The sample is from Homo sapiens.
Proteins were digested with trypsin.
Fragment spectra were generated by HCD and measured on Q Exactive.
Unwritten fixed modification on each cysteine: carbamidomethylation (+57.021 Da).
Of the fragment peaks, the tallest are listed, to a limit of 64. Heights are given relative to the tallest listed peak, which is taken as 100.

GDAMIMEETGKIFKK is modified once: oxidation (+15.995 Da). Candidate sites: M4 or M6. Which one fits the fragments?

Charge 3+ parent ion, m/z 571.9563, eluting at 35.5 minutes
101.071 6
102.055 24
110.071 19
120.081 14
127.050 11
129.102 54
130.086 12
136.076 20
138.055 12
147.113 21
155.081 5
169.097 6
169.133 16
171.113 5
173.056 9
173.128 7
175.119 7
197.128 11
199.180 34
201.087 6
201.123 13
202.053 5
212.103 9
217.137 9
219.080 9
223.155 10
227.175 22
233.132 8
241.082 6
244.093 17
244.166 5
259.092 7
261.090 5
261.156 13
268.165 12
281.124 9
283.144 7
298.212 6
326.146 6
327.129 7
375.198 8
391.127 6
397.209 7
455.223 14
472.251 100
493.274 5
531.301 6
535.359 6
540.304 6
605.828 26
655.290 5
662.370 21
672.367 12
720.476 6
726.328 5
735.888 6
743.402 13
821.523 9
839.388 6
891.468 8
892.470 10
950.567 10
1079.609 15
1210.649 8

Site assignment: M4 (GDAM[Oxidation]IMEETGKIFKK). The fragment evidence, y10 2+ at 605.828, y11 2+ at 662.370 and y10 at 1210.649, agrees with M4 but not with M6.

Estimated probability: 0.99
Annotation: 102.055 imm E; 120.081 imm F; 129.102 y1-H2O; 130.086 y1-NH3; 147.113 y1; 173.056 b2; 244.093 b3; 327.129 b4-CH4SO; 391.127 b4; 531.301 y9-H2O 2+; 535.359 y4; 540.304 y9 2+; 605.828 y10 2+; 662.370 y11 2+; 720.476 y6; 735.888 y12 2+; 821.523 y7; 950.567 y8; 1079.609 y9; 1210.649 y10